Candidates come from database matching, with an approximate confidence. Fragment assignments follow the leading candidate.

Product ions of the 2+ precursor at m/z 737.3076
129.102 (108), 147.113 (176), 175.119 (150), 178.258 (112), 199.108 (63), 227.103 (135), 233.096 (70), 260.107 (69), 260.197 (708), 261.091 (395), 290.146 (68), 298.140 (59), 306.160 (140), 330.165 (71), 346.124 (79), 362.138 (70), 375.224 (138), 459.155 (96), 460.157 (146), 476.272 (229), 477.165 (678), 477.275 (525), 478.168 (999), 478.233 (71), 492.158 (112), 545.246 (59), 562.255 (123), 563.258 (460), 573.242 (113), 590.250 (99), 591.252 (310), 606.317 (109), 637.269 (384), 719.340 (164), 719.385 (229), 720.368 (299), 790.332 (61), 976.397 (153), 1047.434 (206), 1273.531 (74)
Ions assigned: 175.12 is y1 +R; 290.15 is y2 +D; 790.33 is y7; 976.40 is y9 +GE; 1047.43 is y10 +A; 1273.53 is y12 +PE; 637.27 is y12^2; 298.14 is b3 +AEP
Rank 1: AEPEAGEEQAGDDR
Confidence in the match: 0.90
Modifications: none
Molecular formula: C57H88N18O28
Calculated monoisotopic mass: 1472.6015 Da
Error: -0.6 ppm
Explained intensity: 14%
Bonds covered: 7 of 13
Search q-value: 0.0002
Protein match: Ribosomal RNA processing protein 1 homolog A (RRP1, P56182)
Protein positions: 276-289

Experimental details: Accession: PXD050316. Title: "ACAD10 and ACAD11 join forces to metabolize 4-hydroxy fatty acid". organism=Homo sapiens. Conditions of this sample: material: cell lysate affinity pull-down; extract: anti-HA pull-down. Digestion was done with trypsin. The measurements used Orbitrap Fusion Lumos as the mass spectrometer and HCD for fragmentation.